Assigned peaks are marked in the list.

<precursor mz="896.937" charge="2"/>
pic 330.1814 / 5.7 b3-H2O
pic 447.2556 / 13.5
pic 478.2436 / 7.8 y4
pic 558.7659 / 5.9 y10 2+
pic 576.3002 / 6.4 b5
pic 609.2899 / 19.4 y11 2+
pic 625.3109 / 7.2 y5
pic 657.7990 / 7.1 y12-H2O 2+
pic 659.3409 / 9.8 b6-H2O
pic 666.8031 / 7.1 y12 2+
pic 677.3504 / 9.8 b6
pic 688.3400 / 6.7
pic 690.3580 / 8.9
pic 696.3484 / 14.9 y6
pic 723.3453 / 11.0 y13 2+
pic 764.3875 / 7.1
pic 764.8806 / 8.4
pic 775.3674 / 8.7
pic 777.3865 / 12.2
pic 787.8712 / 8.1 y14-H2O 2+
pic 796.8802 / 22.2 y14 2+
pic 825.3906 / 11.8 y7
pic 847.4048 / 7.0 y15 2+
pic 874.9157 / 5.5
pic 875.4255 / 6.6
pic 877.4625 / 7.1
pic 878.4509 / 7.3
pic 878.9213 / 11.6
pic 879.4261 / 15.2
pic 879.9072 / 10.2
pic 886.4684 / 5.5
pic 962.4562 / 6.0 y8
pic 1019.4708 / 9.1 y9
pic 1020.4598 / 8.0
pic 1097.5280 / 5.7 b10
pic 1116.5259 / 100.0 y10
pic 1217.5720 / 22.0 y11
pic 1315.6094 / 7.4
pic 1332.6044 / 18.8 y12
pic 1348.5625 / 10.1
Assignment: VTFIDTPGHEAFTAMR, 99%
Modified residues: none
Intensity explained: 67%
Bonds covered: 12 of 15
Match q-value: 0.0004
Precursor neutral mass: 1791.859 Da

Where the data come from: Proteolysis was carried out with trypsin. The spectra come from LTQ Orbitrap Velos, and fragmentation was by CID.